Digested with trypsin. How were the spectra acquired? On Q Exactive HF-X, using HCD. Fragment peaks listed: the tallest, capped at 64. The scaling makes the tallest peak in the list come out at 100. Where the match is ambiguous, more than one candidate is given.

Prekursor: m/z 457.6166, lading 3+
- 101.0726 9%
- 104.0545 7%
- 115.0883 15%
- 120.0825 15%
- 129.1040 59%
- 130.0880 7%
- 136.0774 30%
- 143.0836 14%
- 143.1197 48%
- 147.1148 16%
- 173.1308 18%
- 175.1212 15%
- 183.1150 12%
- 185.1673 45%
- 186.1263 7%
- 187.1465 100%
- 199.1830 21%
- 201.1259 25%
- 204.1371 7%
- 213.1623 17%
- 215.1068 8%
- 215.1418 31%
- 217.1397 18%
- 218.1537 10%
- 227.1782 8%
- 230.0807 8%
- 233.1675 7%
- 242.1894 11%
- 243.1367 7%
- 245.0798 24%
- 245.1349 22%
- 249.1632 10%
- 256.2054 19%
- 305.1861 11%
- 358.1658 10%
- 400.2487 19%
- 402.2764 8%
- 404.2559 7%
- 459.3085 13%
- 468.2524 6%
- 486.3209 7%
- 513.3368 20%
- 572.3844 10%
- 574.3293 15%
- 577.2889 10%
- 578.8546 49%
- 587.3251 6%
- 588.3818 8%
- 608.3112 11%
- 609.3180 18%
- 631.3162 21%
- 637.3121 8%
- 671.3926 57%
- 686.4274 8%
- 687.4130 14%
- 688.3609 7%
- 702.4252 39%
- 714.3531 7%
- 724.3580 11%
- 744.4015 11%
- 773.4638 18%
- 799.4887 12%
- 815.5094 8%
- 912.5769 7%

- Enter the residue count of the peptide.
  12 residues long.

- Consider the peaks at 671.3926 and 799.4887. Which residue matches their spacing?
  gap=128.0961; residue=lysine (K); residue mass=128.0950

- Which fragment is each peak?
  175.12: y1, 459.31: y4, 671.39: y6, 799.49: y7, 400.25: y7(2+), 912.58: y8, 513.34: y9(2+), 578.85: y10(2+), 215.14: b2, 187.15: a2, 486.32: MLIK internal, 104.05: imm M

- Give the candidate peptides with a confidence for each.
  TLMLIKPDGVKR
Reliability: 0.99
Next best: none in contention
Probable second peptide in the scan: VLNAISVAK (2+), giving 147.11: y1, 213.16: b2, 218.15: y2, 404.26: y4, 588.38: y6, 702.43: y7, 815.51: y8